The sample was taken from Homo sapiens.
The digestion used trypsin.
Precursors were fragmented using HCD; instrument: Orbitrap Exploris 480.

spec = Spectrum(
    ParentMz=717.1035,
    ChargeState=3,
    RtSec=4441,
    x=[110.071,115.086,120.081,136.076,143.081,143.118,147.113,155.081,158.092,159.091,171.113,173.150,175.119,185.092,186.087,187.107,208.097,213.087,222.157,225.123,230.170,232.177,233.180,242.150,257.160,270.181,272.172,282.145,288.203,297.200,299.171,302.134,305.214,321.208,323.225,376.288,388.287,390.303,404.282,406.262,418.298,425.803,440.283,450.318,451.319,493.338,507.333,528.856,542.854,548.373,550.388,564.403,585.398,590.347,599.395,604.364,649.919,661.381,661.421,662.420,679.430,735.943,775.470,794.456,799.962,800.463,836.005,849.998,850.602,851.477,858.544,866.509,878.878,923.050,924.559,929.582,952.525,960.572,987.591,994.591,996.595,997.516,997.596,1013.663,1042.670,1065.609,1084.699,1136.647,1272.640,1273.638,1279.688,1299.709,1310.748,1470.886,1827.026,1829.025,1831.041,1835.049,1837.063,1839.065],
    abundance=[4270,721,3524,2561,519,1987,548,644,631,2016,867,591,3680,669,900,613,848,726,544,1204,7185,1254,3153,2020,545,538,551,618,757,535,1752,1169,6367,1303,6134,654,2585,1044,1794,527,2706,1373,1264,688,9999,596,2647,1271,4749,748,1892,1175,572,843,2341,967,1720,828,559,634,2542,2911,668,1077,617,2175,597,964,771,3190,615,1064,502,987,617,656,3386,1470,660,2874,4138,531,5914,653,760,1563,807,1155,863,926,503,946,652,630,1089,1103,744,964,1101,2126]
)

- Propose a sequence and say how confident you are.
  1. [TMTpro]-LK[TMTpro]YALTGDEVK[TMTpro], 99%

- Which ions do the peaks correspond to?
  451.319 y1, 305.214 intact tag, 542.854 b4++, 952.525 y6, 851.477 y5, 735.943 b8++, 418.298 b1, 507.333 b3++, 136.076 Y immonium, 679.430 y3, 599.395 b5++, 800.463 b9++, 550.388 y2, 649.919 b6++, 1065.609 y7, 425.803 b2++, 1136.647 y8, 794.456 y4, 866.509 y10++, 390.303 a1, 849.998 b10++, 1299.709 y9, 1084.699 b4, 850.602 b2, 1013.663 b3, 1470.886 b8, 661.421 y3-H2O

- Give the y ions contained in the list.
  y1, y2, y3, y4, y5, y6, y7, y8, y9 and y10.